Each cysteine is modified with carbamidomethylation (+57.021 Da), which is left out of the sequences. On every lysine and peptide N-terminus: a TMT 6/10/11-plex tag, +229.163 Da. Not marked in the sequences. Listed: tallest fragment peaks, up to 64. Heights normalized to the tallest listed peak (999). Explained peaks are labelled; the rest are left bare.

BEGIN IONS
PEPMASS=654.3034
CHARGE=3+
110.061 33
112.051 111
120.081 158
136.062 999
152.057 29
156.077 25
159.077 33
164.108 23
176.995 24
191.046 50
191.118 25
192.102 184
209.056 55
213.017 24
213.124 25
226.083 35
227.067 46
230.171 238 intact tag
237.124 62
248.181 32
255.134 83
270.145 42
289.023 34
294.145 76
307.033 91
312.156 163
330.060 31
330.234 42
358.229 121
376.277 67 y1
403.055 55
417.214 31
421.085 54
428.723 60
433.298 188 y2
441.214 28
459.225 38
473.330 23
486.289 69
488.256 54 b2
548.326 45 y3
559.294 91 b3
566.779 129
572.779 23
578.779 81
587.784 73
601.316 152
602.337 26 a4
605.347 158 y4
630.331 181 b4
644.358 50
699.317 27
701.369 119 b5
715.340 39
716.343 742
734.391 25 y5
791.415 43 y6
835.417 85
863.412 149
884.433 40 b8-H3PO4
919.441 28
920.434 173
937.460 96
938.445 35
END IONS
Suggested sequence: EEAAAGS(ph)GSTGEGDGK, low, 60%; EEAAAGSGS(ph)TGEGDGK, very low, 25%; EEAAAGSGST(ph)GEGDGK, very low, 10%
The site of the modification is ambiguous.
From protein: 26S proteasome non-ATPase regulatory subunit 3 (Psmd3, P14685); Position in protein: 37-52; Taxon: Mus musculus; Observed mass: 1959.888 Da

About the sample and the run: Organism(s): Mus musculus.